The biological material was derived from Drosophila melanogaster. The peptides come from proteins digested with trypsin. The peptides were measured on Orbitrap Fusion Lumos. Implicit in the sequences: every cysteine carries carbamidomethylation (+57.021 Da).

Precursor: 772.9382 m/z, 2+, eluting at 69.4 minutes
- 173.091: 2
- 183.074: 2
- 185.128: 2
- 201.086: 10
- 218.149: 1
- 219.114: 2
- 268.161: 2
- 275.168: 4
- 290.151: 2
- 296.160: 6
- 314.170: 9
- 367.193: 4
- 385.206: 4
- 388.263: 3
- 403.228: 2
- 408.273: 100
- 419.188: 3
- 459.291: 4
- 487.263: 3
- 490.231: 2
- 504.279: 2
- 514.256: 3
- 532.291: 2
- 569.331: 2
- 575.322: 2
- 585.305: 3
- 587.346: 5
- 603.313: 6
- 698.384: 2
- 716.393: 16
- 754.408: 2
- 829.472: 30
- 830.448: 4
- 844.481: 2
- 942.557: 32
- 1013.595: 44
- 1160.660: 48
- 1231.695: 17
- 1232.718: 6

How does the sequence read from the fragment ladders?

Precursor m/z 772.9382 at 2+ works out to 1543.862 Da neutral mass.

y ions: C-terminus first, starting mass water plus a proton (19.018):
y2 218.149: +199.131 = tentatively A + K, order unknown
y3 275.168: +57.019 = G
y5 459.291: +184.123 = tentatively A + L/I, order unknown
y6 587.346: +128.055 = Q
y? 942.557: +355.211 = unidentified residues
y? 1013.595: +71.038 = A
y? 1160.660: +147.065 = F
y? 1231.695: +71.035 = A
Gap from the last y ion to MH+: 313.17 = unidentified residues

Series: b; read from: N-terminus; start: a proton (1.007):
b2 201.086: +200.079 = tentatively A + E, order unknown
b3 314.170: +113.084 = L/I
b4 385.206: +71.036 = A
b6 603.313: +218.107 = tentatively A + F, order unknown
b7 716.393: +113.080 = L/I
b8 829.472: +113.079 = L/I

Across the two ladders, b 829.472 to the complement of y 587.346: 129.06 = E

Result: (200.079 Da)LAFALLEQ(184.123 Da)G(199.131 Da), incomplete where a mass is shown. Read L as L or I.

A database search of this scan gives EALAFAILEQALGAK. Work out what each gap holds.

200.079 = EA (calculated 200.080)
184.123 = AL (calculated 184.121)
199.131 = AK (calculated 199.132)
Whole peptide: calculated 1543.861 Da, measured 1543.862.

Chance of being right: 0.99
Explained peaks: 173.091 [a2], 183.074 [b2-H2O], 185.128 [internal AL], 201.086 [b2], 218.149 [y2], 219.114 [internal AF], 275.168 [y3], 290.151 [internal AFA], 296.160 [b3-H2O], 314.170 [b3], 367.193 [b4-H2O], 385.206 [b4], 459.291 [y5], 514.256 [b5-H2O], 585.305 [b6-H2O], 587.346 [y6], 603.313 [b6], 698.384 [b7-H2O], 716.393 [b7], 829.472 [b8], 942.557 [y9], 1013.595 [y10], 1160.660 [y11], 1231.695 [y12]